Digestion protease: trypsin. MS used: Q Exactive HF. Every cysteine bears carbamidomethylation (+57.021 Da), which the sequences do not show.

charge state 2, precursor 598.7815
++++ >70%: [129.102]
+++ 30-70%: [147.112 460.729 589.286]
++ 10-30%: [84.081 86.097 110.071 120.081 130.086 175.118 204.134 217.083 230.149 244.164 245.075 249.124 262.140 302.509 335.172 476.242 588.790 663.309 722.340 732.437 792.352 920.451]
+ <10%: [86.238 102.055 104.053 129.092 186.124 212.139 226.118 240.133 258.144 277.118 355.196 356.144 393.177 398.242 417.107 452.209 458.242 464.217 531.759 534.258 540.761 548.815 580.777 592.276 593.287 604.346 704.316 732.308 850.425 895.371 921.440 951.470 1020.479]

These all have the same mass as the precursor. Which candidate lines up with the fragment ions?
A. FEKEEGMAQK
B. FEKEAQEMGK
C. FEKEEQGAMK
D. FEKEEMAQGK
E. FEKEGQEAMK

Answer B: FEKEAQEMGK. b and y ions matched in the spectrum: 7 for A, 11 for B, 7 for C, 8 for D and 7 for E.

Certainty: 0.90
Interpreted peaks: 147.112 -> y1+; 204.134 -> y2+; 335.172 -> y3+; 464.217 -> y4+; 592.276 -> y5+; 663.309 -> y6+; 792.352 -> y7+; 920.451 -> y8+; 460.729 -> y8++; 277.118 -> b2+; 534.258 -> b4+; 129.102 -> y1-H2O+; 130.086 -> y1-NH3+; 186.124 -> y2-H2O+; 452.209 -> y8-NH3++; 249.124 -> a2+; 84.081 -> imm(K-NH3); 102.055 -> imm(E); 104.053 -> imm(M); 120.081 -> imm(F)